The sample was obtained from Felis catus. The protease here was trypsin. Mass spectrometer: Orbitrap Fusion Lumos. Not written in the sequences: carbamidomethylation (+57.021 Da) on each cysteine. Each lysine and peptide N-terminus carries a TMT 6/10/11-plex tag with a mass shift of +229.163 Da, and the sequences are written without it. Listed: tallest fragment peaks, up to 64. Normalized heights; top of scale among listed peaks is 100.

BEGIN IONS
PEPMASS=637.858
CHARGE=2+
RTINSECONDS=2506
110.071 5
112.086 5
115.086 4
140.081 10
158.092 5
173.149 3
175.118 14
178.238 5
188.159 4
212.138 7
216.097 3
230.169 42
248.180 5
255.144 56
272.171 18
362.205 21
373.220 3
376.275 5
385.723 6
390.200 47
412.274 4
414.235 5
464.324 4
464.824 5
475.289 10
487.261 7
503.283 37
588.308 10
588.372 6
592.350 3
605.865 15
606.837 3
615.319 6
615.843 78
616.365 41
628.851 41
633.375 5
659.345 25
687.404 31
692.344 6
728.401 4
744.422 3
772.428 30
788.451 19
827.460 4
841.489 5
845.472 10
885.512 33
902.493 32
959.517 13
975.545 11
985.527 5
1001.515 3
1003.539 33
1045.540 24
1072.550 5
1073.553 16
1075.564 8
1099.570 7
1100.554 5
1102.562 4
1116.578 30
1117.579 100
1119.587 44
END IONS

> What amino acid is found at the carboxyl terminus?
Arginine, R.

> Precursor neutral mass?
1273.701 Da, found by subtracting 1.00728 from the m/z and multiplying the difference by 2.

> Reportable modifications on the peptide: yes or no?
No, nothing to report.

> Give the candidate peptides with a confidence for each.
{"CLLATGGTPR": 0.99}

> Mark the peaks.
255.144 (y2-NH3); 390.200 (b1); 230.169 (whole tag); 628.851 (precursor-H2O^2); 616.365 (b3); 503.283 (b2); 885.512 (y9); 1003.539 (b8); 902.493 (b7); 687.404 (b4); 772.428 (y8); 659.345 (y7); 362.205 (a1); 788.451 (b5); 272.171 (y2); 175.118 (y1); 975.545 (a8); 588.308 (y6); 475.289 (a2); 845.472 (b6); 487.261 (y5); 588.372 (a3); 112.086 (imm. R-NH3); 158.092 (y1-NH3); 985.527 (b8-H2O); 827.460 (b6-H2O); 373.220 (y3); 216.097 (int TGG)

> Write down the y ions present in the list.
y1, y2, y3, y5, y6, y7, y8 and y9.

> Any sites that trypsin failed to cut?
Missed sites: 0.

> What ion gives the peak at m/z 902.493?
The annotation at m/z 902.493 is b7, which stands for the first 7 residues (CLLATGG), charge 1+.